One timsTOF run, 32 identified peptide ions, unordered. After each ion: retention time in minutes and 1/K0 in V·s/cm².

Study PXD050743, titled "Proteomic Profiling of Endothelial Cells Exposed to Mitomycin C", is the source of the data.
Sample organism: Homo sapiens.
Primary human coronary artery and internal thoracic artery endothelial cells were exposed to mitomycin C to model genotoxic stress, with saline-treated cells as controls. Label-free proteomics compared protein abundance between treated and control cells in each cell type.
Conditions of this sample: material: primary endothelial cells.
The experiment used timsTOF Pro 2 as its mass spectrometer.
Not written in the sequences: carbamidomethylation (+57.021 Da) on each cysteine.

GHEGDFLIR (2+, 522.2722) RT 19.6 min; 1/K0 = 0.839
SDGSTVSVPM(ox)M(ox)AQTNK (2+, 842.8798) RT 12.3 min; 1/K0 = 1.032
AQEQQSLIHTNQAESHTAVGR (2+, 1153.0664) RT 12.2 min; 1/K0 = 1.242
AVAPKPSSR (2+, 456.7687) RT 5.8 min; 1/K0 = 0.805
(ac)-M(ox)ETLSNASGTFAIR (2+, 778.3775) RT 38.6 min; 1/K0 = 1.080
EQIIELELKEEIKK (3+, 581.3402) RT 32.3 min; 1/K0 = 0.824
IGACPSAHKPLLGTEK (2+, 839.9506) RT 12.7 min; 1/K0 = 1.120
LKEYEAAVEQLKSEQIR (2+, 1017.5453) RT 28.1 min; 1/K0 = 1.189
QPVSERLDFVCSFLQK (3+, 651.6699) RT 50.1 min; 1/K0 = 0.840
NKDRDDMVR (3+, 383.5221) RT 5.6 min; 1/K0 = 0.725
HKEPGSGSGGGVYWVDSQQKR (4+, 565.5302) RT 12.3 min; 1/K0 = 0.890
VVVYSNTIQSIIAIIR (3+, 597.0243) RT 62.2 min; 1/K0 = 0.855
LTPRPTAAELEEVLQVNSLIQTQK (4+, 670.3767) RT 55.4 min; 1/K0 = 0.891
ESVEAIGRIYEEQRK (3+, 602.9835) RT 26.2 min; 1/K0 = 0.814
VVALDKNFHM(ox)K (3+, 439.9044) RT 12.1 min; 1/K0 = 0.729
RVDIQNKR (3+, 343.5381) RT 5.7 min; 1/K0 = 0.687
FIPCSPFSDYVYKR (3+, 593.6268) RT 40.2 min; 1/K0 = 0.837
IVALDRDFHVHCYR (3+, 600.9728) RT 22.7 min; 1/K0 = 0.888
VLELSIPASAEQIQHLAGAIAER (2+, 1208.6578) RT 59.9 min; 1/K0 = 1.424
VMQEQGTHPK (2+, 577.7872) RT 5.7 min; 1/K0 = 0.909
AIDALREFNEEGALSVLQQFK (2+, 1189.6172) RT 59.1 min; 1/K0 = 1.285
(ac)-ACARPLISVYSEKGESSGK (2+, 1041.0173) RT 26.6 min; 1/K0 = 1.214
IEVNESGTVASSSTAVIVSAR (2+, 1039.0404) RT 31.8 min; 1/K0 = 1.171
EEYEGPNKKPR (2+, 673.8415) RT 5.8 min; 1/K0 = 0.920
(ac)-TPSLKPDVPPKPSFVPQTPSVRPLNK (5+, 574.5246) RT 35.6 min; 1/K0 = 0.875
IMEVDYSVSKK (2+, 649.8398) RT 16.9 min; 1/K0 = 0.969
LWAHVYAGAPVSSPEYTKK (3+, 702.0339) RT 25.8 min; 1/K0 = 1.004
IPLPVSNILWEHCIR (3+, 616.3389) RT 53.8 min; 1/K0 = 0.846
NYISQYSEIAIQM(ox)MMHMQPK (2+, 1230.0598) RT 57.1 min; 1/K0 = 1.405
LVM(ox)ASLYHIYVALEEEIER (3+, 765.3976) RT 61.2 min; 1/K0 = 1.006
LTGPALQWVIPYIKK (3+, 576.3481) RT 55.3 min; 1/K0 = 0.820
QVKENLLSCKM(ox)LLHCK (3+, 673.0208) RT 36.8 min; 1/K0 = 0.897